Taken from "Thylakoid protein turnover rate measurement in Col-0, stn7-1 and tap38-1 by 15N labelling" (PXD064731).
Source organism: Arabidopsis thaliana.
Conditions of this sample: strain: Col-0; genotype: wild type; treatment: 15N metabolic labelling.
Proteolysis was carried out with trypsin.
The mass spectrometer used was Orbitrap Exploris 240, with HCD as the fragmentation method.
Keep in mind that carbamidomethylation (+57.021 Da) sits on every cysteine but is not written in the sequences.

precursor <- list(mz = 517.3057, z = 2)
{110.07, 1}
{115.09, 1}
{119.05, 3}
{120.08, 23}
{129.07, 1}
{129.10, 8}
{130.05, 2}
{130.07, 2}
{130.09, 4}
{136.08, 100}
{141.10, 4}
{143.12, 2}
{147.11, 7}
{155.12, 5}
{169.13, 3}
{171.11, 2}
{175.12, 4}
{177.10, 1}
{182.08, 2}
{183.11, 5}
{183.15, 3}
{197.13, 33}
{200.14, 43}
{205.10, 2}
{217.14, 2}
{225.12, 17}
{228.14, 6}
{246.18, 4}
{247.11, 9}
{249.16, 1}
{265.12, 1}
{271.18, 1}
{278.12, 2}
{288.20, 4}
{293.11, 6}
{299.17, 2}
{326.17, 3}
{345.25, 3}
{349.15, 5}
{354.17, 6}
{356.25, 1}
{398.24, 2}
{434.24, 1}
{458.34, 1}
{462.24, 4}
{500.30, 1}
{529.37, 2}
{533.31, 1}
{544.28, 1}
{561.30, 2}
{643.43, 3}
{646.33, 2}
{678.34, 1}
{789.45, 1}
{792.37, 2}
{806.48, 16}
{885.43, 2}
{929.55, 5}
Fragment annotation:
y1	147.11
y2	246.18
y3	345.25
y4	458.34
y5	529.37
y7	806.48
b2	228.14
y1-H2O	129.10
y1-NH3	130.09
y7-NH3	789.45
a2	200.14
YN internal	278.12
NAL internal	299.17
YNA internal	349.15
NALV internal	398.24
IYNA internal	462.24
imm Y	136.08
Candidates:
1) NIYNALVVK 0.98
Modifications: none
Molecular formula: C48H80N12O13
Calculated monoisotopic mass: 1032.5968 Da
Mass error: +0.1 ppm
Matched intensity: 55%
Species: Arabidopsis thaliana
Neutral mass: 1032.597 Da
Stretches of unproven order: N1-I2, Y3-N4